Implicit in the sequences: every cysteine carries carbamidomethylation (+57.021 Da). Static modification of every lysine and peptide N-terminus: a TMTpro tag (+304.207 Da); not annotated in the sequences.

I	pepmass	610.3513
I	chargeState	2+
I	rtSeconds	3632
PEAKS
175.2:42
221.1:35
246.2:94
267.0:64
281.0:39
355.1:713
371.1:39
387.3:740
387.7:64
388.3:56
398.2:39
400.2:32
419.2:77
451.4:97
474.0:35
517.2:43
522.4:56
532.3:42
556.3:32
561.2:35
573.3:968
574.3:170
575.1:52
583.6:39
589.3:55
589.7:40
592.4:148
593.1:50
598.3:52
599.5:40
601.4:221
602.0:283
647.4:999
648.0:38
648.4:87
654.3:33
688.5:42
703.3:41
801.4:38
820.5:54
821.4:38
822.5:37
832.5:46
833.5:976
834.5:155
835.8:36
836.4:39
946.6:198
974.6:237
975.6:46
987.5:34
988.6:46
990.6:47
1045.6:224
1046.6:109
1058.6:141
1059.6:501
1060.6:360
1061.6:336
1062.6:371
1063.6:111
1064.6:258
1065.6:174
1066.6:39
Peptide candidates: {"NLDADLVR": "high, 99%"}
Theoretical neutral mass: 1218.6893 Da
Fragment matches: 175.2 y1 | 387.3 y3 | 419.2 b1 | 532.3 b2 | 556.3 y5-NH3 | 573.3 y5 | 574.3 y5 iso1 | 601.4 precursor-H2O(2+) | 647.4 b3 | 688.5 y6 | 801.4 y7 | 833.5 b5 | 834.5 b5 iso1 | 946.6 b6 | 1045.6 b7 | 1046.6 b7 iso1

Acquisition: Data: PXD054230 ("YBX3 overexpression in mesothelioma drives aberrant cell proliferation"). The sample originates from Homo sapiens. Conditions of this sample: material: cultured cells; extract: OOPS interface (RNA-bound proteins); mixed conditions: mesothelioma patient-derived cell lines 7T, 8T, 13T and healthy primary control cells. Proteins were proteolysed with trypsin. Setup: Orbitrap Fusion Lumos, CID. Expect fragment mass errors of up to 0.5 m/z.